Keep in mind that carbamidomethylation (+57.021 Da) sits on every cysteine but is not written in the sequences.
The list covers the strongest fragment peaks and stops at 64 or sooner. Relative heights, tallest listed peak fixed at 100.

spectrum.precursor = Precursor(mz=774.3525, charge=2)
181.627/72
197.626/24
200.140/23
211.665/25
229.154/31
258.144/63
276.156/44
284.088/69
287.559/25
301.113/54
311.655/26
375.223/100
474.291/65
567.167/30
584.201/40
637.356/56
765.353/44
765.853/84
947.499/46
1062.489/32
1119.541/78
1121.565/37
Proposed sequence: QGDQGDYFYVVEK (99%)
Bond coverage: 7 of 12; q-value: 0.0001; Species: Saccharomyces cerevisiae; Precursor neutral mass: 1546.690 Da; Stretches of unproven order: Q1-D3, G5-D6, Y7-F8, E12-K13
Fragment annotation: 276.156 -> y2 | 375.223 -> y3 | 474.291 -> y4 | 637.356 -> y5 | 947.499 -> y7 | 1119.541 -> y9 | 301.113 -> b3 | 258.144 -> y2-18 | 284.088 -> b3-17 | 584.201 -> b6-17 | 765.353 -> precursor-18^2 | 765.853 -> precursor-17^2

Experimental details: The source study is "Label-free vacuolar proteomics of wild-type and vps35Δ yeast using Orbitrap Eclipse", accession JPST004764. The sample was prepared from Saccharomyces cerevisiae. enzyme=trypsin. The measurements used Orbitrap Eclipse as the mass spectrometer and HCD for fragmentation.